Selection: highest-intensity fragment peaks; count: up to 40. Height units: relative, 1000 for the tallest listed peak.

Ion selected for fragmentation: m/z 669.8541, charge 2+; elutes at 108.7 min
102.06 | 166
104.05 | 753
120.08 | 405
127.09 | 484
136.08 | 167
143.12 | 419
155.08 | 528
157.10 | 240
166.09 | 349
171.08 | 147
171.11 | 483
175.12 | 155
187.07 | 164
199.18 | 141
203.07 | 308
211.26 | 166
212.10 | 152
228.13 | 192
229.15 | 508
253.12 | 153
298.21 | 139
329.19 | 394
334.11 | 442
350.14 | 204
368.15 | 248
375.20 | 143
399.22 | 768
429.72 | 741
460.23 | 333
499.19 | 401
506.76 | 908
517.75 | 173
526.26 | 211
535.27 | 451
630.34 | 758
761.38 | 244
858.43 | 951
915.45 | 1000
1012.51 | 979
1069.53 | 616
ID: VGLGPGPMGLMGPR
Estimated confidence: almost certain
PTMs: none
Elemental formula: C58H99N17O15S2
Monoisotopic mass: 1337.6948 Da
Error: -0.9 ppm
Matched intensity: 67%
Backbone bonds with an ion: 10 of 13
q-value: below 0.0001
Precursor neutral mass: 1337.694 Da
Peak assignments: {"915.45": "y9", "1012.51": "y10", "858.43": "y8", "506.76": "y10(2+)", "630.34": "y6", "104.05": "imm(M)", "429.72": "y8(2+)", "1069.53": "y11", "155.08": "int GP", "127.09": "int GP-28", "171.11": "int GL", "535.27": "y11(2+)", "143.12": "int GL-28", "329.19": "y3", "460.23": "y4", "761.38": "y7", "157.10": "b2", "228.13": "int GLG", "175.12": "y1", "212.10": "int GPG"}

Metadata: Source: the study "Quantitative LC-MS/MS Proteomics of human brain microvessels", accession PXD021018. The sample analysed here came from Homo sapiens. Conditions of this sample: material: brain microvessels; extract: tryptic peptides (FASP). Enzyme used for proteolysis: trypsin. Precursors were fragmented using HCD; instrument: Q Exactive HF.